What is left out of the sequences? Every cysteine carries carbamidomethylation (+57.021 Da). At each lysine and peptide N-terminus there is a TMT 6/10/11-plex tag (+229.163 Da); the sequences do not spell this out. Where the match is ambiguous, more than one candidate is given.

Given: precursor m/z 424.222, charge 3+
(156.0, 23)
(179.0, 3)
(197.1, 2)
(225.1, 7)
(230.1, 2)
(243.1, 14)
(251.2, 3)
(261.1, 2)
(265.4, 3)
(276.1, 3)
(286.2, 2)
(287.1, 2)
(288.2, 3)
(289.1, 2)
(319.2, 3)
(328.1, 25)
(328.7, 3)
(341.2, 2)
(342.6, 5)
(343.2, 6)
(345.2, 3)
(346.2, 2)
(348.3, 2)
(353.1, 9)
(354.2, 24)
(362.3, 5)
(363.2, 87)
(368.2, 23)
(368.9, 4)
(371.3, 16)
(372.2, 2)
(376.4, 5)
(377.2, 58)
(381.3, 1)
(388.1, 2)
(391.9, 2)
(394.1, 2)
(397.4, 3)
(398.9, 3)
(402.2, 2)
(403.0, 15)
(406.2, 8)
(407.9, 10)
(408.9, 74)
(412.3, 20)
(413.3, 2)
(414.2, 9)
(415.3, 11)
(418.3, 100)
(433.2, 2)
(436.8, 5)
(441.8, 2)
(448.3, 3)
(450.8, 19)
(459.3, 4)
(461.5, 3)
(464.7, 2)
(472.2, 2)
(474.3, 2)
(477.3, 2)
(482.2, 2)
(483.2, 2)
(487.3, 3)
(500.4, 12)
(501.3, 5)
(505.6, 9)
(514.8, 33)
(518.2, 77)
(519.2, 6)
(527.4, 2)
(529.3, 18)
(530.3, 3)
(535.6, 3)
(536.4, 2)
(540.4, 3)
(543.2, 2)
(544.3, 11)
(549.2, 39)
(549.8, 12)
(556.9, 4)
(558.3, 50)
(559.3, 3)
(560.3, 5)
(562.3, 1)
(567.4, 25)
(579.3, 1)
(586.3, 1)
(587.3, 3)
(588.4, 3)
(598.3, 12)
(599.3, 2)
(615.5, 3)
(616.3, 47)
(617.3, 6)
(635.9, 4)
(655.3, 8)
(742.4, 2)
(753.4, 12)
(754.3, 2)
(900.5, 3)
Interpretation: LWSHFQSH, probability 99%
PTMs: only the fixed ones
Chemical formula: C57[13C]4H84N15[15N]O14
Monoisotopic mass: 1269.6457 Da
Explained intensity: 57%
Cleavages seen: 7 of 7
Organism: Homo sapiens
Neutral mass: 1269.644 Da
Cleavage: one end was not made by the enzyme
Residues the ladder does not order: none
Peaks accounted for: prec-H2O+++ at 418.3; y4 at 518.2; b4++ at 377.2; b7++ at 558.3; b3 at 616.3; b7-H2O++ at 549.2; b6++ at 514.8; y5++ at 328.1; y3-NH3 at 354.2; b4-H2O++ at 368.2; y1 at 156.0; b5++ at 450.8; b2 at 529.3; y2 at 243.1; b3-H2O at 598.3; b4 at 753.4; y3-H2O at 353.1; y5 at 655.3; y2-H2O at 225.1; y4 M+1 at 519.2; b3 M+1 at 617.3; b1 at 343.2; b5 at 900.5; b2 M+1 at 530.3; y7++ at 464.7; b4 M+1 at 754.3; b3-H2O M+1 at 599.3

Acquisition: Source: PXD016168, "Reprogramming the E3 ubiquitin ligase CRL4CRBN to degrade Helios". Sampled organism(s): Homo sapiens. Sample conditions: run type: fraction series; strain: Jurkat; material: cells; health: T-cell acute lymphoblastic leukemia cell line; time: 4 hours; tmt channels: vehicle (DMSO) x3, ALV1 1 µM, ALV2 1 µM; fraction: 1. The digest was prepared with trypsin. MS2 spectra: CID, acquired on Orbitrap Fusion Lumos. MS2 resolution: low (0.5 m/z tolerance).